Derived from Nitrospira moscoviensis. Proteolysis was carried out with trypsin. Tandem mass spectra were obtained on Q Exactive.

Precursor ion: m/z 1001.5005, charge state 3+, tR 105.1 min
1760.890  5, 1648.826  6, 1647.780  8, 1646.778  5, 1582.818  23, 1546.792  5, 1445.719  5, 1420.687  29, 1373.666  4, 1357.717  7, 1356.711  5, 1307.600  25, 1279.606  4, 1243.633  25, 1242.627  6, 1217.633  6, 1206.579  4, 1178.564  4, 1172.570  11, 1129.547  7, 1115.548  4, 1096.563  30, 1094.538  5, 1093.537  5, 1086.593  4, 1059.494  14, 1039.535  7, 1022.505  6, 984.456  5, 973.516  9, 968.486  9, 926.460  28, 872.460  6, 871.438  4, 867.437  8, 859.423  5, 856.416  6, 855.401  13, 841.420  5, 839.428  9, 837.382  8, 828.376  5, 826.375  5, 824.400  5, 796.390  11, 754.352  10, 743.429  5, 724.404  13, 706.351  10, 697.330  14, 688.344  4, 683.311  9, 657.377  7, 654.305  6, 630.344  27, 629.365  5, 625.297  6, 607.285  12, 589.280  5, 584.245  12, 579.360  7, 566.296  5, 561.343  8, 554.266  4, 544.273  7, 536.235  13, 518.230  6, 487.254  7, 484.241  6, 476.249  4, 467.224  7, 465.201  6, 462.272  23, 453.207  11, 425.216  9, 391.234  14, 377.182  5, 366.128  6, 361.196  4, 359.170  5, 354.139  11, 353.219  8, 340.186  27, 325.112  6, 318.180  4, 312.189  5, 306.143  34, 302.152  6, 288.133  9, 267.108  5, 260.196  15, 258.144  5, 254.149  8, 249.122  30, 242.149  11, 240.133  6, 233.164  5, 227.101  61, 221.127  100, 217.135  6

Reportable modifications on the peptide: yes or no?
No, there is none to report.

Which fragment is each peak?
| m/z | ion |
|---|---|
| 221.127 | a_2 |
| 227.101 | int. PE |
| 240.133 | int. GIS-H2O |
| 249.122 | b_2 |
| 258.144 | int. GIS |
| 260.196 | y_2 |
| 267.108 | int. HE |
| 288.133 | b_3-H2O |
| 302.152 | int. AVM |
| 306.143 | b_3 |
| 318.180 | int. IFG |
| 340.186 | int. EIP |
| 354.139 | int. SHE |
| 366.128 | int. SDY |
| 377.182 | int. GFTA |
| 391.234 | y_3 |
| 425.216 | a_4 |
| 453.207 | b_4 |
| 462.272 | y_4 |
| 467.224 | int. SHEI |
| 487.254 | int. PEIF |
| 544.273 | int. PEIFG |
| 554.266 | b_5 |
| 561.343 | y_5 |
| 607.285 | b_6-H2O |
| 625.297 | b_6 |
| 654.305 | b_12 2+ |
| 706.351 | b_7-H2O |
| 724.404 | y_6 |
| 837.382 | b_8-H2O |
| 839.428 | y_7 |
| 855.401 | b_8 |
| 871.438 | b_16-H2O 2+ |
| 926.460 | y_8 |
| 1022.505 | y_9-NH3 |
| 1039.535 | y_9 |
| 1096.563 | y_10 |
| 1178.564 | b_11 |
| 1243.633 | y_11 |
| 1279.606 | a_12 |
| 1307.600 | b_12 |
| 1356.711 | y_12 |
| 1357.717 | y_12 M+1 |
| 1420.687 | b_13 |
| 1582.818 | y_14 |
| 1646.778 | b_15 |
| 1647.780 | b_15 M+1 |

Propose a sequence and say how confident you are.
TFGFTAVMVSHEIPEIFGISDYVAMLK
Confidence: high

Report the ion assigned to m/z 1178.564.
At m/z 1178.564 the ion is b_11, which denotes the first 11 residues (TFGFTAVMVSH), charge 1+.

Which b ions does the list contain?
b2, b3, b4, b5, b6, b8, b11, b12, b13 and b15.